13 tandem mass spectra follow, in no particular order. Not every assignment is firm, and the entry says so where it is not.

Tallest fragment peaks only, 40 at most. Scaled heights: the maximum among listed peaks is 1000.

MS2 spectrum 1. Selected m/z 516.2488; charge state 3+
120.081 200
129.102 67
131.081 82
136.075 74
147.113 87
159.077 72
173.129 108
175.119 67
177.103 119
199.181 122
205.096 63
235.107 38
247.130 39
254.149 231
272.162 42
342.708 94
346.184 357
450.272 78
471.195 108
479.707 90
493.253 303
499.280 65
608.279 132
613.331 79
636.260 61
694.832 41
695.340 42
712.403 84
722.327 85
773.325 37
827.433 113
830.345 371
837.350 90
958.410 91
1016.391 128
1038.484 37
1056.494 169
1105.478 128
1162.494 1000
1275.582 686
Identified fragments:
- y1 +K, 147.113
- y5, 636.260
- y6 +H, 773.325
- y7 +G, 830.345
- y8 +Q, 958.410
- y8(2+), 479.707
- y9 +F, 1105.478
- y10 +G, 1162.494
- y11 +L, 1275.582
- y12(2+) +L, 694.832
- b2 +AS, 159.077
- b3 +L, 272.162
- y1-H2O, 129.102
- y8-NH3(2+), 471.195
- b3-H2O, 254.149
- a2, 131.081
- internal GF-CO, 177.103
- internal GF, 205.096
- imm F, 120.081
Interpretation: ASLLGFQGHEC[Carbamidomethyl]AEK (confident, 99%)
Matched intensity: 61%; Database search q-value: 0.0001; Measured neutral mass: 1545.725 Da

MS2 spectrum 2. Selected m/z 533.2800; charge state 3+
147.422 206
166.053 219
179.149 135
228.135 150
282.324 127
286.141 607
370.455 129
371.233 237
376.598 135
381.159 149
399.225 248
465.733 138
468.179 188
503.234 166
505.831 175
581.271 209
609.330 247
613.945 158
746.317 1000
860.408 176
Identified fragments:
- y1 +M[Oxidation], 166.053
- y4 +HSL, 503.234
- y6 +DQ, 746.317
- b3 +LGD, 286.141
- b4 +L, 399.225
- b6-NH3, 609.330
- a4, 371.233
- internal LN, 228.135
Interpretation: LGDLLNLLDQHSLM[Oxidation] (probable, 90%)
Matched intensity: 60%; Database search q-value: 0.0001; Source protein: Glycerol-3-phosphate phosphatase-like (LOC113501275, A0A7E5WDB9); Location: 339-352; Measured neutral mass: 1596.818 Da

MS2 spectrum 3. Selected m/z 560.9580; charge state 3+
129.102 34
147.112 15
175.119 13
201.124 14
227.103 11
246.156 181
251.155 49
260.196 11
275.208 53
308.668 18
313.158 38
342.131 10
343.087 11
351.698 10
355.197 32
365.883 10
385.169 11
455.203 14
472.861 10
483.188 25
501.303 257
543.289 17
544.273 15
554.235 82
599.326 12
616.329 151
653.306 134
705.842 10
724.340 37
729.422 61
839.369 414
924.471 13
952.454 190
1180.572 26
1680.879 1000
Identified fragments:
- y1 +K, 147.112
- y2 +K, 275.208
- y4 +PE, 501.303
- y4(2+), 251.155
- y5 +D, 616.329
- y5(2+), 308.668
- b5, 554.235
- b6 +V, 653.306
- b7 +A, 724.340
- b8 +D, 839.369
- b9 +L, 952.454
- b11 +LD, 1180.572
- y1-H2O, 129.102
- internal PE, 227.103
- internal DPE, 342.131
- internal PEK, 355.197
Interpretation: [Gln->pyro-Glu]-QYAHAVADLLDPEKK (confident, 99%)
Matched intensity: 51%; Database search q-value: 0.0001; Measured neutral mass: 1679.852 Da

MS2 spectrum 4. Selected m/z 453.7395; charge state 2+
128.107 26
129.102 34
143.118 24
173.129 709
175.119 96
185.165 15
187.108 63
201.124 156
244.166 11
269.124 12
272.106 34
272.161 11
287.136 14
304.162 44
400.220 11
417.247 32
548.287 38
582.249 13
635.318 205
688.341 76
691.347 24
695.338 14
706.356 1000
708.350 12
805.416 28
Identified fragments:
- y1 +R, 175.119
- y2 +E, 304.162
- y3 +I, 417.247
- y4 +M, 548.287
- y5 +S, 635.318
- y6 +A, 706.356
- b2 +TV, 201.124
- b3 +A, 272.161
- y2-NH3, 287.136
- y3-NH3, 400.220
- y6-H2O, 688.341
- a2, 173.129
- a3, 244.166
Interpretation: TVASMIER (confident, 99%)
Matched intensity: 89%; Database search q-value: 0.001; Measured neutral mass: 905.464 Da

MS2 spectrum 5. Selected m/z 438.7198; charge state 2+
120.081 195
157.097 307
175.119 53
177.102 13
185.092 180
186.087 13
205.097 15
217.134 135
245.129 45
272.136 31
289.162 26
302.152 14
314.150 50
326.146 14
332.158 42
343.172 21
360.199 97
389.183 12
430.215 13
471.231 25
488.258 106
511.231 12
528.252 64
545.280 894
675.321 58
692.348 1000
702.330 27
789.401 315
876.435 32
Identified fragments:
- y1 +R, 175.119
- y2 +N, 289.162
- y3 +A, 360.199
- y4 +Q, 488.258
- y5 +G, 545.280
- y6 +F, 692.348
- y7 +P, 789.401
- b2 +SP, 185.092
- b3 +F, 332.158
- b4 +G, 389.183
- y2-NH3, 272.136
- y3-NH3, 343.172
- y4-NH3, 471.231
- y5-NH3, 528.252
- y6-NH3, 675.321
- b3-H2O, 314.150
- a2, 157.097
- p, 876.435
- internal FG-CO, 177.102
- internal GQ, 186.087
- internal FG, 205.097
- internal PF-CO, 217.134
- internal PF, 245.129
- internal PFG, 302.152
- imm F, 120.081
Interpretation: SPFGQANR (confident, 99%)
Matched intensity: 98%; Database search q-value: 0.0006; Source protein: Protein PRRC2C-like (LOC113493000, A0A7E5VE28); Location: 1152-1159; Measured neutral mass: 875.425 Da

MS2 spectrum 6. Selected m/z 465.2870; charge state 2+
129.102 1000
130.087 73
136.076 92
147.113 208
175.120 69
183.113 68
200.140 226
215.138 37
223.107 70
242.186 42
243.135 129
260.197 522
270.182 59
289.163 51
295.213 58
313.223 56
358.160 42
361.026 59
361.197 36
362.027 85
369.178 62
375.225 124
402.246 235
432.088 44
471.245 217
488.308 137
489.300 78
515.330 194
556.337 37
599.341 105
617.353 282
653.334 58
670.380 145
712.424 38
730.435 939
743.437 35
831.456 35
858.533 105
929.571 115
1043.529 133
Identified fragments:
- y1 +K, 147.113
- y2 +L, 260.197
- y3 +D, 375.225
- y4 +I, 488.308
- y5 +E, 617.353
- y6 +L, 730.435
- y7 +K, 858.533
- b2 +AK, 200.140
- b3 +L, 313.223
- b6 +EID, 670.380
- y1-H2O, 129.102
- y1-NH3, 130.087
- y2-H2O, 242.186
- y5-H2O, 599.341
- y6-H2O, 712.424
- b2-NH3, 183.113
- b3-H2O, 295.213
- p, 929.571
- internal LE-CO, 215.138
- internal LE, 243.135
- internal EID, 358.160
- internal LEID, 471.245
Interpretation: AKLEIDLK (confident, 99%)
Matched intensity: 77%; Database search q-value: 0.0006; Measured neutral mass: 928.559 Da

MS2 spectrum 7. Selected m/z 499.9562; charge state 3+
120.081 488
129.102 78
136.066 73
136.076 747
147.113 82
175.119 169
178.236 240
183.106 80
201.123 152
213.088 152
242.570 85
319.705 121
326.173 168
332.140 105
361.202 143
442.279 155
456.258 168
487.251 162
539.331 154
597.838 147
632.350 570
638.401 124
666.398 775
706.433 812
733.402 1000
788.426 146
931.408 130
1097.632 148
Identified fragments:
- y1 +R, 175.119
- y2 +W, 361.202
- y5 +SAL, 632.350
- y6 +T, 733.402
- b4, 456.258
- b6 +PL, 666.398
- a6, 638.401
Interpretation: GLREPLVTSALWR (confident, 99%)
Matched intensity: 40%; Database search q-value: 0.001; Source protein: Rac GTPase-activating protein 1-like (LOC113498709, A0A7E5W1X3); Location: 465-477; Measured neutral mass: 1496.847 Da

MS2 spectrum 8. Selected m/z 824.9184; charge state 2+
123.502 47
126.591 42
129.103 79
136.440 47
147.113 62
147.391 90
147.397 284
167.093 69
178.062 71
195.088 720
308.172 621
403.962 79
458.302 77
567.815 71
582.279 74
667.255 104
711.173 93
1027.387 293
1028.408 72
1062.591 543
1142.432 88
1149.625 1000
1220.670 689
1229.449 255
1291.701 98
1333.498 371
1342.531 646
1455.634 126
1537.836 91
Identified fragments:
- y1 +K, 147.113
- y4 +PLT, 458.302
- y9, 1062.591
- y10 +S, 1149.625
- y11 +A, 1220.670
- y12 +A, 1291.701
- y1-H2O, 129.103
Interpretation: GAGDGAASGEYVRPLTK (probable, 90%)
Matched intensity: 37%; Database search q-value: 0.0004; Source protein: Dipeptidyl peptidase 9 isoform X1 (LOC113505436, A0A7E5WSV8); Location: 10-26; Measured neutral mass: 1647.822 Da

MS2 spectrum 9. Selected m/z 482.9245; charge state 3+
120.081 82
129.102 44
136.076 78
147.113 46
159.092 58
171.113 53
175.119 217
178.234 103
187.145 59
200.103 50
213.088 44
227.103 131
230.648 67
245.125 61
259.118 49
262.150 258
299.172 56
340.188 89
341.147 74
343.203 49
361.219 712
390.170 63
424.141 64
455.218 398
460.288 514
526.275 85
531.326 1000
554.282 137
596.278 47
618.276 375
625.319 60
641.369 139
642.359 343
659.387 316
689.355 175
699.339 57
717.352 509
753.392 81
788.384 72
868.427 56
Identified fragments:
- y1 +R, 175.119
- y2 +S, 262.150
- y3 +V, 361.219
- y4 +V, 460.288
- y4(2+), 230.648
- y5 +A, 531.326
- y6 +Q, 659.387
- y12(2+), 642.359
- b3 +YPE, 390.170
- b5 +LD, 618.276
- b6 +V, 717.352
- b7 +A, 788.384
- y2-NH3, 245.125
- y3-H2O, 343.203
- y6-H2O, 641.369
- b6-H2O, 699.339
- a6, 689.355
- internal VA, 171.113
- internal AQ, 200.103
- internal PE, 227.103
- internal VAQ, 299.172
- internal PEL, 340.188
- internal PELD, 455.218
- internal PELDV, 554.282
- internal PELDVA, 625.319
- imm Y, 136.076
Interpretation: YPELDVAQAVVSR (confident, 99%)
Matched intensity: 87%; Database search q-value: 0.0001; Source protein: Eukaryotic translation initiation factor 2A (LOC113492764, A0A7E5VD70); Location: 199-211; Measured neutral mass: 1445.752 Da

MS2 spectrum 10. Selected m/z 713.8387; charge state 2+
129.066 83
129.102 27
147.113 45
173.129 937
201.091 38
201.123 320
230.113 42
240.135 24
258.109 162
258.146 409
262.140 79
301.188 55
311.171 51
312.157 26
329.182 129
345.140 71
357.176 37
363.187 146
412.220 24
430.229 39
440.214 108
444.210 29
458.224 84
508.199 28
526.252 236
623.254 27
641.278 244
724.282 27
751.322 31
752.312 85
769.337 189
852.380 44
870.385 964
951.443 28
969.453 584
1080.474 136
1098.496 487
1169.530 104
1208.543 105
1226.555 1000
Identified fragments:
- y1 +K, 147.113
- y2 +D, 262.140
- y3 +T, 363.187
- y4 +Y, 526.252
- y5 +D, 641.278
- y6 +Q, 769.337
- y7 +T, 870.385
- y8 +V, 969.453
- y9 +E, 1098.496
- y10 +A, 1169.530
- y11 +G, 1226.555
- b2 +SL, 201.123
- b3 +G, 258.146
- b4 +A, 329.182
- b5 +E, 458.224
- y1-H2O, 129.102
- y6-H2O, 751.322
- y6-NH3, 752.312
- y7-H2O, 852.380
- y8-H2O, 951.443
- y11-H2O, 1208.543
- b3-H2O, 240.135
- b4-H2O, 311.171
- b5-H2O, 440.214
- a2, 173.129
- a4, 301.188
- a5, 430.229
- internal GA, 129.066
- internal TQ, 230.113
- internal GAE, 258.109
- internal TQD, 345.140
- internal GAEV, 357.176
- internal VTQD, 444.210
Interpretation: SLGAEVTQDYTDK (confident, 99%)
Matched intensity: 96%; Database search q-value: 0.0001; Source protein: RNA polymerase II subunit A C-terminal domain phosphatase (LOC113504842, A0A7E5WSI8); Location: 468-480; Measured neutral mass: 1425.663 Da

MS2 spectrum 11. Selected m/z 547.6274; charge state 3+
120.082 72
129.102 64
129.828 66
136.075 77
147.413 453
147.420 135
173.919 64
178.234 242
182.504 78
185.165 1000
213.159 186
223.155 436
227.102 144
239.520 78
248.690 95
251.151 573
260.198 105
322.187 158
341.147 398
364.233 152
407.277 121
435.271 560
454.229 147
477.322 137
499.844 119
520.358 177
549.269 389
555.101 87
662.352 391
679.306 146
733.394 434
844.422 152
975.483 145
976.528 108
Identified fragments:
- y2 +LK, 260.198
- y4 +C[Carbamidomethyl]E, 549.269
- y5 +L, 662.352
- y6 +A, 733.394
- y8 +NQ, 975.483
- b2 +VI, 213.159
- y1-H2O, 129.102
- y7-NH3, 844.422
- a2, 185.165
- internal PEN, 341.147
- internal IPEN, 454.229
Interpretation: VIPENINQALC[Carbamidomethyl]ELK (probable, 90%)
Matched intensity: 44%; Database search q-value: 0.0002; Source protein: Exosome complex component CSL4 (LOC113495446, A0A7E5VNQ6); Location: 196-209; Measured neutral mass: 1639.860 Da

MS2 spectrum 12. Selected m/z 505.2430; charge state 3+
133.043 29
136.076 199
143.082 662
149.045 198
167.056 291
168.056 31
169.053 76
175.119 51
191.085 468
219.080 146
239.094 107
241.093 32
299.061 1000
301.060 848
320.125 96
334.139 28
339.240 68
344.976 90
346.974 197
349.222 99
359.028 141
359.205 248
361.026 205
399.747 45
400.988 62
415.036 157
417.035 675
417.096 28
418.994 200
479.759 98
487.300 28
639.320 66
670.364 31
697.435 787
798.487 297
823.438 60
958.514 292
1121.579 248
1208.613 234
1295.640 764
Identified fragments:
- y1 +R, 175.119
- y3 +PS, 359.205
- y4 +K, 487.300
- y6 +PL, 697.435
- y6(2+), 349.222
- y7 +T, 798.487
- y7(2+), 399.747
- y8 +C[Carbamidomethyl], 958.514
- y8(2+), 479.759
- y9 +Y, 1121.579
- y10 +S, 1208.613
- y11 +S, 1295.640
- b2 +SM, 219.080
- y11-H2O(2+), 639.320
- a2, 191.085
- internal PLK, 339.240
- imm C(cam), 133.043
- imm Y, 136.076
Interpretation: SMSSYC[Carbamidomethyl]TPLKPSR (confident, 99%)
Matched intensity: 44%; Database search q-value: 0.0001; Source protein: Calcium-transporting ATPase (LOC113491725, A0A7E5V8N1); Location: 493-505; Measured neutral mass: 1512.707 Da

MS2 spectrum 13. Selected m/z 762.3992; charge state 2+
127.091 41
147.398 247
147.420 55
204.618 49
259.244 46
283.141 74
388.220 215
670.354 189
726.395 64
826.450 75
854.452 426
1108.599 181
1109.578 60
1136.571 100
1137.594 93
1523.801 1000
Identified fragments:
- y4, 388.220
- y7 +PNA, 670.354
- b6, 726.395
- b7 +Q, 854.452
- p, 1523.801
- internal PNA, 283.141
Interpretation: RLDNNIQPNAPSGK (possible, 60%)
Measured neutral mass: 1522.784 Da

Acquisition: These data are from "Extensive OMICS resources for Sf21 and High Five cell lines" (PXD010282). The study's record names Spodoptera frugiperda and Trichoplusia ni. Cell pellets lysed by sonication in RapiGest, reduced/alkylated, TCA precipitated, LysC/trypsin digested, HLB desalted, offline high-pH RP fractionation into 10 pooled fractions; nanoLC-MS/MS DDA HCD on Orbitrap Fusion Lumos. Cleaved with trypsin. Multiply charged fragments may be listed at their singly charged m/z, since the data were charge-deconvoluted.